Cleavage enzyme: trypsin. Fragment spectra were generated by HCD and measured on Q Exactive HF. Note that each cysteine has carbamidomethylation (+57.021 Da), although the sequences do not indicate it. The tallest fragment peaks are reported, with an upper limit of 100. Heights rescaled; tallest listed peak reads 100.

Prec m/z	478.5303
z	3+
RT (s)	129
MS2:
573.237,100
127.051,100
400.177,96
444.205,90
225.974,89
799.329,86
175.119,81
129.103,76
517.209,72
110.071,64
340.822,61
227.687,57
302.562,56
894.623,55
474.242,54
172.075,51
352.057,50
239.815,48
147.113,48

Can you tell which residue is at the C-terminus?
It is lysine (K).

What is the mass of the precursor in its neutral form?
With 1.00728 as the proton mass, (m/z − 1.00728) × 3 = 1432.569 Da.

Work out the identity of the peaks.
573.237 is y4, 400.177 is y6²⁺, 444.205 is y3, 799.329 is y6, 129.103 is y1-H2O, 517.209 is y8²⁺, 110.071 is imm(H), 172.075 is b2, 147.113 is y1

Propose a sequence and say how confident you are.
{"GNTQM(ox)SPEEHCK": "confident"}

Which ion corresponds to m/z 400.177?
Peak m/z 400.177 -> y6²⁺: the last 6 residues (PEEHCK), charge 2+.

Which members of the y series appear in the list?
y1, y3, y4, y6 and y8.

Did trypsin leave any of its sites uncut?
Zero missed sites.

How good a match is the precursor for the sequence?
That is an error of -1.4 ppm, since the calculated m/z is 478.5310.